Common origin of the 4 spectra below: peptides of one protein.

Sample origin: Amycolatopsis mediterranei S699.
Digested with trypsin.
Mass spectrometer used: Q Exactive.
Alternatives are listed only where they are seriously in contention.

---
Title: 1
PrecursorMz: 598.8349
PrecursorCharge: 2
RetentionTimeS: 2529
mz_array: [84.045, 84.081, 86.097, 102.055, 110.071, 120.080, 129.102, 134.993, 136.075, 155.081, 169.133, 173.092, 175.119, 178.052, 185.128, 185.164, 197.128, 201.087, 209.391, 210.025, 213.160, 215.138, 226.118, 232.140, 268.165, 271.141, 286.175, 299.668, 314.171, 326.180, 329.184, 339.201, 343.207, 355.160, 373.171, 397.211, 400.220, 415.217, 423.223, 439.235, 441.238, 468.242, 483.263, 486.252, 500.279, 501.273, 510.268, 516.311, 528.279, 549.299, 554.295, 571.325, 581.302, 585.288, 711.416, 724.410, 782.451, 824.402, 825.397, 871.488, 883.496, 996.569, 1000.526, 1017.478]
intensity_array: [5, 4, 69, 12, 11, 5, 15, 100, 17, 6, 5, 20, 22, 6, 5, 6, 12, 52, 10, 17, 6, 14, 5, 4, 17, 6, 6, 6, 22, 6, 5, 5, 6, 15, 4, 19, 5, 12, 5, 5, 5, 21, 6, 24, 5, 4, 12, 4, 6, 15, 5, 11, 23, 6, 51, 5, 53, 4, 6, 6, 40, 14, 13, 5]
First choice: AELTALPASPAR
How sure: very high, 99%
Interpreted peaks: 86.097 -> Imm-L/I, 782.451 -> y8, 201.087 -> b2, 711.416 -> y7, 883.496 -> y9, 486.252 -> b5, 581.302 -> y6-NH3, 175.119 -> y1, 314.171 -> b3, 468.242 -> b5-H2O, 173.092 -> a2, 397.211 -> b4-H2O, 996.569 -> y10, 215.138 -> int. LT, 415.217 -> b4, 102.055 -> Imm-E, 197.128 -> int. LT-H2O, 299.668 -> y6++, 326.180 -> y3-NH3, 286.175 -> a3, 343.207 -> y3, 483.263 -> y5-H2O, 84.045 -> Imm-E-H2O, 185.128 -> int. AL, 501.273 -> y5

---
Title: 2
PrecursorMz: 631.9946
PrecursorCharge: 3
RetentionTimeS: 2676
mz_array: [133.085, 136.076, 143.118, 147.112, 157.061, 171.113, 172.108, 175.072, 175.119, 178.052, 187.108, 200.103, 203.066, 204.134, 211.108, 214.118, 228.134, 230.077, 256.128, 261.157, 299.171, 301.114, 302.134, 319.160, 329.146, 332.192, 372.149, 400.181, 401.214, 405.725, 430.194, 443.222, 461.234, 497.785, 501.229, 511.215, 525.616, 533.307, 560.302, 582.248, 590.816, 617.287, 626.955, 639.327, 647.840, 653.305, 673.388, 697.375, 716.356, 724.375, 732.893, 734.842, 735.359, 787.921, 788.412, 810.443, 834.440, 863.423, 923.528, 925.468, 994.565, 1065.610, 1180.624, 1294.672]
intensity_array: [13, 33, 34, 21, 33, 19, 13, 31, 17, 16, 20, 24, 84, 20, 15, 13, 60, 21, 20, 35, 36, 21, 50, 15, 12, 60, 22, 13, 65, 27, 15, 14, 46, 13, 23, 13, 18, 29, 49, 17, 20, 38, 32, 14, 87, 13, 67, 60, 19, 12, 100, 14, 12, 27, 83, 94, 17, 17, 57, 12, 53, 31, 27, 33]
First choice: SDVQAVNDAALHLVEAGGK
How sure: very high, 99%
Interpreted peaks: 732.893 -> y15++, 810.443 -> y8, 647.840 -> y13++, 203.066 -> b2, 788.412 -> y16-NH3++, 673.388 -> y7, 697.375 -> y14++, 332.192 -> y4, 228.134 -> int. VQ, 923.528 -> y9, 994.565 -> y10, 302.134 -> b3, 560.302 -> y6, 461.234 -> y5, 299.171 -> int. VQA, 261.157 -> y3, 143.118 -> int. AV-CO, 1294.672 -> y13, 1065.610 -> y11, 175.072 -> a2, 533.307 -> y11++, 405.725 -> y8++, 1180.624 -> y12, 787.921 -> y16-H2O++, 200.103 -> int. QA, 501.229 -> b5, 372.149 -> int. NDAA, 147.112 -> y1, 230.077 -> int. ND, 301.114 -> int. NDA, 590.816 -> y12++, 187.108 -> y2-NH3, 204.134 -> y2, 171.113 -> int. AV, 430.194 -> b4, 443.222 -> y5-H2O, 639.327 -> y13-NH3++, 214.118 -> int. VN, 400.181 -> int. AVND, 497.785 -> y10++, 172.108 -> int. QA-CO, 329.146 -> int. VND, 724.375 -> y15-NH3++
Probable second peptide in the scan: FDKGYISGYFVTDPER, 3+, precursor 631.97. Ions: 175.119 -> y1, 401.214 -> y3, 617.287 -> y5, 716.356 -> y6, 863.423 -> y7

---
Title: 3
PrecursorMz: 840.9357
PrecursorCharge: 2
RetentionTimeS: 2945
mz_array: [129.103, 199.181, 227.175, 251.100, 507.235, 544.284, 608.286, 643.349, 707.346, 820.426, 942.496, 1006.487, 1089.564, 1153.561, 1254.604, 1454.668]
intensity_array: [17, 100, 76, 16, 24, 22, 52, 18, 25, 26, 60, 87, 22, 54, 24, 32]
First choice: IIAETFGELVTGQM[+15.9949]R
How sure: very high, 99%
Interpreted peaks: 199.181 -> a2, 1006.487 -> y9, 227.175 -> b2, 942.496 -> y9-CH4SO, 1153.561 -> y10, 608.286 -> y5, 1454.668 -> y13, 820.426 -> y7, 707.346 -> y6, 507.235 -> y4, 1254.604 -> y11, 1089.564 -> y10-CH4SO, 544.284 -> y5-CH4SO, 643.349 -> y6-CH4SO

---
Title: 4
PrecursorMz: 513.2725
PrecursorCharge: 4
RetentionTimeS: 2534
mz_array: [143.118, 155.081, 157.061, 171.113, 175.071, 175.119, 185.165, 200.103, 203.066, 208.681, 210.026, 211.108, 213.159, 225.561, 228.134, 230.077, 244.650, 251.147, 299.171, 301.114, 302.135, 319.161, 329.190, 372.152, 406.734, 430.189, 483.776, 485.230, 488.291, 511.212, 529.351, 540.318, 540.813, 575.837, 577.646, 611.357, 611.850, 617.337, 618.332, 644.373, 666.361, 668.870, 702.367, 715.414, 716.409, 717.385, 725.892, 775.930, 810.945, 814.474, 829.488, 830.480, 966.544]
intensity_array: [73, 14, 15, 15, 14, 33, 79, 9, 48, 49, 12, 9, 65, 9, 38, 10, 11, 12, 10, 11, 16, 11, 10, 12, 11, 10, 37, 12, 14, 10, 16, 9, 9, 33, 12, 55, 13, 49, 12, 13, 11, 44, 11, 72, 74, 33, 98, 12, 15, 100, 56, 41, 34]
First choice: SDVQAVNDAALHLVEAGGKR
How sure: very high, 99%
Interpreted peaks: 725.892 -> y14++, 185.165 -> int. LV-CO, 716.409 -> y7, 143.118 -> int. AV-CO, 213.159 -> int. LV, 829.488 -> y8, 611.357 -> y12++, 617.337 -> y6, 203.066 -> b2, 668.870 -> y13++, 228.134 -> int. VQ, 483.776 -> y9++, 966.544 -> y9, 175.119 -> y1, 575.837 -> y11++, 302.135 -> b3, 810.945 -> y16++, 171.113 -> int. AV, 175.071 -> a2, 488.291 -> y5, 372.152 -> int. NDAA, 301.114 -> int. NDA, 244.650 -> y5++, 406.734 -> y8-NH3++, 230.077 -> int. ND, 299.171 -> int. VQA, 430.189 -> b4, 540.318 -> y10++, 200.103 -> int. QA

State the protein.
Trans-hexaprenyltranstransferase (RAM_02755, A0A9R0U5Z7).

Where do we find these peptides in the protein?
SDVQAVNDAALHLVEAGGK (56-74), SDVQAVNDAALHLVEAGGKR (56-75), IIAETFGELVTGQMR (162-176), AELTALPASPAR (324-335).

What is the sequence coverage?
Together they cover 47 out of 350 residues (13%).